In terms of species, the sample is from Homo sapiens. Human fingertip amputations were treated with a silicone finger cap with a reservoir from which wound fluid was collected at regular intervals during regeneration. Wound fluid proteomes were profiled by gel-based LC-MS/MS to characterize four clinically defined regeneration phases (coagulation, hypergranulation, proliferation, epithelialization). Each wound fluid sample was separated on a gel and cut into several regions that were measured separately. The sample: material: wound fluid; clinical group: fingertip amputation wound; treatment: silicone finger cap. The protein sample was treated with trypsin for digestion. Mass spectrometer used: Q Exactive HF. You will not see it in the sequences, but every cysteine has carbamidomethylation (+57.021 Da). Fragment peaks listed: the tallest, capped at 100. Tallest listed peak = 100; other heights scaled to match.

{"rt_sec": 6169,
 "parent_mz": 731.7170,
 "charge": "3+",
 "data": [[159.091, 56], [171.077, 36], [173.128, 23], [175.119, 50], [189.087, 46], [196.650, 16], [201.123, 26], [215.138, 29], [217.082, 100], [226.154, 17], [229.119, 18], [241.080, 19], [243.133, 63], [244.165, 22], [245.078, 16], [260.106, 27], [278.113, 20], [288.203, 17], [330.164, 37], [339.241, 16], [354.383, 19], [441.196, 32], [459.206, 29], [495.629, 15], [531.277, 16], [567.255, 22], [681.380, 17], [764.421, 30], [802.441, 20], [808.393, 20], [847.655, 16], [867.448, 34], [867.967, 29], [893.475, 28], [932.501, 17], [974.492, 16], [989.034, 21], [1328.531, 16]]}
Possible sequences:
1) TDLEMQIEGLK[+42.0470]EELAYLR: speculative, 35%
Assignments: 175.119 (y1), 189.087 (a2), 201.123 (internal DL-CO), 215.138 (internal LE-CO), 217.082 (b2), 229.119 (internal DL), 243.133 (internal LE), 260.106 (internal MQ), 288.203 (y2), 330.164 (b3), 441.196 (b4-H2O), 459.206 (b4), 764.421 (y6), 802.441 (y13++), 867.967 (y14++), 893.475 (y7), 932.501 (y15++), 989.034 (y16++)